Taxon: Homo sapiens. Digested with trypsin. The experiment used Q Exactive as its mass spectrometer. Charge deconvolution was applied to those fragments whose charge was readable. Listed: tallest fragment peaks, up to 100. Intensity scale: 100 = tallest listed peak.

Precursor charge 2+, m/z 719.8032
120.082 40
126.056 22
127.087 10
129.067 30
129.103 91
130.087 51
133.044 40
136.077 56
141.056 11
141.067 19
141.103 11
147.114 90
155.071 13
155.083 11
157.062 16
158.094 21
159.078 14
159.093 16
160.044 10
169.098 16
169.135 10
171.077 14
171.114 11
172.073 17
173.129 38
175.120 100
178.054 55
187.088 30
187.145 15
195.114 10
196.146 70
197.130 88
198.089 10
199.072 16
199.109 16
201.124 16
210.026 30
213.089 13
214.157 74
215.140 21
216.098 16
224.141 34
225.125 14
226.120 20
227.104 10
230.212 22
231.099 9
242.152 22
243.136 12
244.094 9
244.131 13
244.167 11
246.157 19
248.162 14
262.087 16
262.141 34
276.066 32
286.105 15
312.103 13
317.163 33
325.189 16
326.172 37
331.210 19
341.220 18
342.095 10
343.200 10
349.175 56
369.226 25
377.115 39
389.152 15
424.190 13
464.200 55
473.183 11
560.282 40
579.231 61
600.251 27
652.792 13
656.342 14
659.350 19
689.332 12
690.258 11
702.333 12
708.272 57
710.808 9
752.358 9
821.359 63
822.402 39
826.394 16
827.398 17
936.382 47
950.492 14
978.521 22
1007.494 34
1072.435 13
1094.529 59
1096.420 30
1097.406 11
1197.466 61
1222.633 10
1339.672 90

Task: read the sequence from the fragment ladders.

A neutral mass of 1437.592 Da follows from the precursor at m/z 719.8032 with charge 2+.

In the y series, reading runs from the C-terminus and begins at water plus a proton (19.018):
y1 147.114: +128.096 = K
y2 262.141: +115.027 = D
y3 349.175: +87.034 = S
y4 464.200: +115.025 = D
y5 579.231: +115.031 = D
y6 708.272: +129.041 = E
y7 821.359: +113.087 = L/I
y8 936.382: +115.023 = D
y9 1096.420: +160.038 = C(+57.02)
y10 1197.466: +101.046 = T
Taking the last y ion from MH+ leaves 241.13 = a gap, perhaps L/I + Q

b series from the N-terminal end, starting value H+ (1.007):
b2 242.152: +241.145 = a gap, perhaps L/I + Q
b3 343.200: +101.048 = T

These steps get as far as [gap 241.145]TC(+57.02)DLEDDSDK, leaving the gaps open. L is written for L/I.

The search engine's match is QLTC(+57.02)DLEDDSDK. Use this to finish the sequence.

- QL: calculated 241.143, observed 241.145
Its calculated mass is 1437.593 Da, and the precursor gives 1437.592.

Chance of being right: 0.99
Fragment annotation: y1-H2O at 129.103 | y1-NH3 at 130.087 | C(cam) immonium at 133.044 | y1 at 147.114 | a2 at 214.157 | b2-H2O at 224.141 | b2-NH3 at 225.125 | b2 at 242.152 | y2-H2O at 244.131 | y2 at 262.141 | b3-H2O at 325.189 | b3-NH3 at 326.172 | b3 at 343.200 | y3 at 349.175 | int. TC(+57.02)D at 377.115 | int. C(+57.02)DL at 389.152 | y4 at 464.200 | y5 at 579.231 | b5-H2O at 600.251 | y6-H2O at 690.258 | y6 at 708.272 | parent-H2O++ at 710.808 | y7 at 821.359 | y8 at 936.382 | b9-H2O at 1072.435 | y9 at 1096.420 | y10 at 1197.466